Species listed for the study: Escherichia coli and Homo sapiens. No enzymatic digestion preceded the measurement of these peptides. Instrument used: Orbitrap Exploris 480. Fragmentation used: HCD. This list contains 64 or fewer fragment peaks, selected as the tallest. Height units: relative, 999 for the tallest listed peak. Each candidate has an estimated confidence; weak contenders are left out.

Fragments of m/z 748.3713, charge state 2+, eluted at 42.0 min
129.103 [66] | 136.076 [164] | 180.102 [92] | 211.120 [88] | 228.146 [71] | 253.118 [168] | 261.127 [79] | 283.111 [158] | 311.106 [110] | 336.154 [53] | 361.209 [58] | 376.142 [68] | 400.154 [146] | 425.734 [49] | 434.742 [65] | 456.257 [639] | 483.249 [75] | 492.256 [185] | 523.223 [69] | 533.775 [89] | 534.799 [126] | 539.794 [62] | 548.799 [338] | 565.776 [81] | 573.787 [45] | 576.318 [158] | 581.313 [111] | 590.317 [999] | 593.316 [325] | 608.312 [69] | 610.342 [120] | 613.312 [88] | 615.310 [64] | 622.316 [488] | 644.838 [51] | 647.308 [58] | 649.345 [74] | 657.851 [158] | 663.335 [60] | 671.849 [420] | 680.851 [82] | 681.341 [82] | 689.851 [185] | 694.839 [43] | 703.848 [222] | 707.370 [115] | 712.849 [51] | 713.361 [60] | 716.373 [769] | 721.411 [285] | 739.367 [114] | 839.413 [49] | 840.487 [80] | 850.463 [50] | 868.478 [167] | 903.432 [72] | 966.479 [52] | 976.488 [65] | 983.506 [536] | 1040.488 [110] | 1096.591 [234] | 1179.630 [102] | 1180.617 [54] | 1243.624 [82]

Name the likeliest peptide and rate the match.
ARLDHKFDLM[Oxidation]YA
Confidence: secure

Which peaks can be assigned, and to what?
253.12 = y2, 400.15 = y3, 903.43 = y7, 1040.49 = y8, 712.85 = y11++, 228.15 = b2, 456.26 = b4, 593.32 = b5, 721.41 = b6, 361.21 = b6++, 868.48 = b7, 434.74 = b7++, 983.51 = b8, 492.26 = b8++, 1096.59 = b9, 548.80 = b9++, 1243.62 = b10, 622.32 = b10++, 703.85 = b11++, 336.15 = y3-CH4SO, 976.49 = y8-CH4SO, 680.85 = y11-CH4SO++, 211.12 = b2-NH3, 850.46 = b7-H2O, 425.73 = b7-H2O++, 966.48 = b8-NH3, 483.25 = b8-H2O++, 539.79 = b9-H2O++, 1179.63 = b10-CH4SO, 613.31 = b10-H2O++, 694.84 = b11-H2O++, 840.49 = a7, 716.37 = p-CH4SO++, 739.37 = p-H2O++, 261.13 = LM[Oxidation] internal, 283.11 = M[Oxidation]Y-CO internal, 311.11 = M[Oxidation]Y internal, 523.22 = FDLM[Oxidation] internal, 136.08 = imm(Y)

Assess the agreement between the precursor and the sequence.
Error -0.6 ppm vs. calculated m/z 748.3717.

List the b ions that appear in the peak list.
b2, b4, b5, b6, b7, b8, b9, b10 and b11.

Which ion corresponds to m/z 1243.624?
That's b10 at m/z 1243.624, in other words the first 10 residues (ARLDHKFDLM), charge 1+.

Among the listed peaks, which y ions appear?
y2, y3, y7, y8 and y11.